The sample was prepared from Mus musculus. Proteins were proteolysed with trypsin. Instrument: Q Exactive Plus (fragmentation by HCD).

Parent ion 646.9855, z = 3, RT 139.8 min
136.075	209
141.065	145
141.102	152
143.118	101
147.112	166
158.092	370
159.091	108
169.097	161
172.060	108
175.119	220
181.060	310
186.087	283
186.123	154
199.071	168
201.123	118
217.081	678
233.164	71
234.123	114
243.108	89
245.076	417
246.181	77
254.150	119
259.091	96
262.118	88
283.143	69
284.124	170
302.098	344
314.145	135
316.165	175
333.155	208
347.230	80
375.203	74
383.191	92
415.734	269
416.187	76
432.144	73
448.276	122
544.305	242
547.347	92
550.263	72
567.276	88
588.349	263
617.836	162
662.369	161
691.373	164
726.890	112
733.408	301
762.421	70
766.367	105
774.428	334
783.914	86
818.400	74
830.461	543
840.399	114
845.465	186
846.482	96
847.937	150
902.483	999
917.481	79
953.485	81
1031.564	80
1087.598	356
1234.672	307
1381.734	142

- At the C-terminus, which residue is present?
  Arginine [R].

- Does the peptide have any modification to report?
  Yes, the peptide bears carbamidomethylation on K9.

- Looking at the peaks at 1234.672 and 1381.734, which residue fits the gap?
  The separation is 147.062, consistent with phenylalanine (F) at residue mass 147.068.

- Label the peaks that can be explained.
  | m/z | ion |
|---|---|
| 158.092 | y1-NH3 |
| 159.091 | imm W |
| 175.119 | y1 |
| 186.087 | internal AN |
| 217.081 | a2 |
| 243.108 | internal GAN |
| 245.076 | b2 |
| 302.098 | b3 |
| 314.145 | internal GANA |
| 333.155 | internal NAF |
| 544.305 | y9^2 |
| 588.349 | y5 |
| 617.836 | y10^2 |
| 691.373 | y11^2 |
| 726.890 | y12^2 |
| 774.428 | y6 |
| 783.914 | y13^2 |
| 845.465 | y7 |
| 847.937 | y15^2 |
| 902.483 | y8 |
| 1087.598 | y9 |
| 1234.672 | y10 |
| 1381.734 | y11 |

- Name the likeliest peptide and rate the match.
  DEGANAFFK[+57.0215]GAWSNVLR
Match confidence: 90%
Also possible: none found

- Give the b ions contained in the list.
  b2 and b3.